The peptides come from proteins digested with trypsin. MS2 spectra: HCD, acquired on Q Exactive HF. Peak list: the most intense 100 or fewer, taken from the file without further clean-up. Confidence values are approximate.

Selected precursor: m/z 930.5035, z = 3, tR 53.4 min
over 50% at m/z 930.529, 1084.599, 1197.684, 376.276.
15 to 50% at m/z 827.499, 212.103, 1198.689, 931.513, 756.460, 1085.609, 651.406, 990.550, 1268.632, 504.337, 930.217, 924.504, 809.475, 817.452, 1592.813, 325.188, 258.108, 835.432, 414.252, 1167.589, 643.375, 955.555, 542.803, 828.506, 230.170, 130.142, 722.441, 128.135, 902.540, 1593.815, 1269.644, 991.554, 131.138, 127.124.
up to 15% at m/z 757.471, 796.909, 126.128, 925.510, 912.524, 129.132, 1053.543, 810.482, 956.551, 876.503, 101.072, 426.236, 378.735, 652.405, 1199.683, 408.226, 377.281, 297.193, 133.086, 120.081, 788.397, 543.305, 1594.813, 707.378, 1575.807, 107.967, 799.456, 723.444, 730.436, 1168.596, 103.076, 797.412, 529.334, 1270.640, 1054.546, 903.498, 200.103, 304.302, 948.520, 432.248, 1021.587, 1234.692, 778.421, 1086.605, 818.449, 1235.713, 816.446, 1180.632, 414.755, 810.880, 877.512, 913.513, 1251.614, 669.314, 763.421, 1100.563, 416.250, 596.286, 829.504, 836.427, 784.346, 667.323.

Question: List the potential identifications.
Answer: [TMT6plex]-WLNLAQELPNITNEDSAFQK[TMT6plex] 99%

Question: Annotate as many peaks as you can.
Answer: immonium Q (101.072), immonium F (120.081), tag reporter (126.128), tag reporter (127.124), tag reporter (128.135), tag reporter (129.132), tag reporter (130.142), tag reporter (131.138), int AQ (200.103), int PN (212.103), intact tag (230.170), int QE (258.108), int LPN (325.188), y1 (376.276), y1 M+1 (377.281), b1 (416.250), int PNIT (426.236), y2 (504.337), b2 (529.334), b3 (643.375), y3 (651.406), y3 M+1 (652.405), y4 (722.441), y4 M+1 (723.444), b4 (756.460), y12-NH3^2 (788.397), y12^2 (796.909), y12^2 M+1 (797.412), y5 (809.475), y5 M+1 (810.482), b5 (827.499), b5 M+1 (828.506), b5 M+2 (829.504), y6 (924.504), y6 M+1 (925.510), b6 (955.555), b6 M+1 (956.551), y7 (1053.543), y7 M+1 (1054.546), b7 (1084.599), b7 M+1 (1085.609), b7 M+2 (1086.605), y8 (1167.589), y8 M+1 (1168.596), b8 (1197.684), b8 M+1 (1198.689), b8 M+2 (1199.683), y9-NH3 (1251.614), y9 (1268.632), y9 M+1 (1269.644), y9 M+2 (1270.640), y12 (1592.813), y12 M+1 (1593.815), y12 M+2 (1594.813)

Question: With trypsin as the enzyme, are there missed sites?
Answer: No.

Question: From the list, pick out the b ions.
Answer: b1, b2, b3, b4, b5, b6, b7 and b8.

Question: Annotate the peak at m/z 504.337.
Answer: m/z 504.337 is identified as y2, representing the last 2 residues (QK), charge 1+.

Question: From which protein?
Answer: Regulator of microtubule dynamics protein 3 (Rmdn3, Q66H15), residues 441 to 460.